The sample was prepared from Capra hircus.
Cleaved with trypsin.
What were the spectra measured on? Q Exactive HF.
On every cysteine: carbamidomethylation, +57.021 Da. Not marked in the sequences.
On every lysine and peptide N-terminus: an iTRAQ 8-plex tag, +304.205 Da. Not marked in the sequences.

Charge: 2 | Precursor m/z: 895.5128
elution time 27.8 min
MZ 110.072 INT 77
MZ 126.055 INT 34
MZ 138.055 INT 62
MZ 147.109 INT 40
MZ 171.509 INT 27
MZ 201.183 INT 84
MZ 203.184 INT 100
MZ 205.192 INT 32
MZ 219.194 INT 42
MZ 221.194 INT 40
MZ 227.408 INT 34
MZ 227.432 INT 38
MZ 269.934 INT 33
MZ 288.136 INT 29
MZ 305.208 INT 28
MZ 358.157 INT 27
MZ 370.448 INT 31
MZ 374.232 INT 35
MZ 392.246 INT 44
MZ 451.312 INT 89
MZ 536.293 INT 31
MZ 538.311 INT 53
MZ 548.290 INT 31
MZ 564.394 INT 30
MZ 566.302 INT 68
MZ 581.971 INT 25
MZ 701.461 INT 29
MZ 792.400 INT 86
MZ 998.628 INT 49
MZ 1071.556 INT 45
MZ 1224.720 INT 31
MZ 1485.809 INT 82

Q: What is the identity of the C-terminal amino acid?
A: Lysine [K].

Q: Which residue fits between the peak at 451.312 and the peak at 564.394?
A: Observed 113.082, residue mass 113.084, matched to leucine or isoleucine (L/I).

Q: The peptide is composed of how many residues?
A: 11 amino acid residues.

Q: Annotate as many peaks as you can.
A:
451.31	y1 +K
564.39	y2 +L
701.46	y3 +H
998.63	y6 +PVT
1224.72	y8 +PE
392.25	b1 +S
566.30	b3 +SS
792.40	b5 +PE
548.29	b3-H2O
1071.56	b8-H2O
538.31	a3
110.07	imm(H)
305.21	tag ion

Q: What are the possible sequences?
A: SSSPEPVTHLK
ID confidence: very high

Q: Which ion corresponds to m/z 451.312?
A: It is y1 at m/z 451.312: the last residue (K), charge 1+.

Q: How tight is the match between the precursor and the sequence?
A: theoretical_mz=895.5170; error=-4.7 ppm.